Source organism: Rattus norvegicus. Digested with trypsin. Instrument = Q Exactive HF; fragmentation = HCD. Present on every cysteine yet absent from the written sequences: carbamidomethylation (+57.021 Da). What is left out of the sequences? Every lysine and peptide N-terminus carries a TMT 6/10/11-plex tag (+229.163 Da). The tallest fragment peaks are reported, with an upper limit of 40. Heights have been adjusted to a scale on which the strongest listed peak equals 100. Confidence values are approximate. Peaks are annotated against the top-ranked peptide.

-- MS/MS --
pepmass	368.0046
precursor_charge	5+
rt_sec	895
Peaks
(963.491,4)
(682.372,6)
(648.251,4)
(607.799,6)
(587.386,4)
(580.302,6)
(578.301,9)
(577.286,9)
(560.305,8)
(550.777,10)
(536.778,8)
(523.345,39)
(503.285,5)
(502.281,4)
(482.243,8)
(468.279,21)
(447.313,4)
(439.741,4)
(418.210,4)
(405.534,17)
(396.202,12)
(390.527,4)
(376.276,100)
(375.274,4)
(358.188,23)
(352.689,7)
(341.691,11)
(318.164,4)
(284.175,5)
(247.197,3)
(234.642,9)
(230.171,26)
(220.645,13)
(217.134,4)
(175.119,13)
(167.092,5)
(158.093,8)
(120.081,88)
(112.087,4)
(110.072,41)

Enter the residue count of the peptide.
12 amino acid residues.

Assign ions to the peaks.
376.276 y1 +K, 523.345 y2 +F, 468.279 b2 +TH, 234.642 b2²⁺, 284.175 b3²⁺ +V, 682.372 b4 +D, 341.691 b4²⁺, 963.491 b7 +SHG, 482.243 b7²⁺, 550.777 b8²⁺ +H, 607.799 b9²⁺ +N, 405.534 b9³⁺, 110.072 immonium H, 120.081 immonium F, 230.171 intact tag

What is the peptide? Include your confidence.
THVDSHGHNVFK, 99%

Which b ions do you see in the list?
b2, b3, b4, b7, b8 and b9.

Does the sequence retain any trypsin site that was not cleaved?
No, none.

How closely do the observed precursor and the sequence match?
Calculated m/z 368.0042 implies an error of +1.2 ppm.